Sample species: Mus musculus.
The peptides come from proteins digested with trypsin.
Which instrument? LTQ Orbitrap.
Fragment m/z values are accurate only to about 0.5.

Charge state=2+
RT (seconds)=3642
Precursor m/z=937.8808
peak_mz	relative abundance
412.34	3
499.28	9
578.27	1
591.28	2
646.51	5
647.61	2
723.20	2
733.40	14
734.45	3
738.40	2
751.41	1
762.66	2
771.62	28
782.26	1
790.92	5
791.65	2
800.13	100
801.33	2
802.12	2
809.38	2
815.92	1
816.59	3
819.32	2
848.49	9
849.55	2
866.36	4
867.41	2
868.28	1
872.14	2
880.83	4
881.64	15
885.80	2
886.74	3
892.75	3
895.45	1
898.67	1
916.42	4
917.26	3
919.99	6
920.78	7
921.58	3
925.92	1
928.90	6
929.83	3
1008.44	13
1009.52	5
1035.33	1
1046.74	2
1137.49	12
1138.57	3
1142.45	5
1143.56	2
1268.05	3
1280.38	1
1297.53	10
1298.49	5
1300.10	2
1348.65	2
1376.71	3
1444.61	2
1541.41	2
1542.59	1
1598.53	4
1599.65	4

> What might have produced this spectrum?
IYGPFC[Carbamidomethyl]EC[Carbamidomethyl]DSFSC[Carbamidomethyl]AR[Label:13C(6)]
Confidence in the match: high

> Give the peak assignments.
ion	m/z
y3	412.34
y4	499.28
y5	646.51
y5 13C	647.61
y6	733.40
y6 13C	734.45
b6	738.40
y12(2+)	771.62
y13-H2O(2+)	790.92
y13(2+)	800.13
y7	848.49
b7	867.41
b7 13C	868.28
y14(2+)	881.64
precursor-H2O(2+)	928.90
y8	1008.44
y9	1137.49
y9 13C	1138.57
b9	1142.45
b9 13C	1143.56
y10	1297.53
y10 13C	1298.49
b11	1376.71
y13	1598.53
y13 13C	1599.65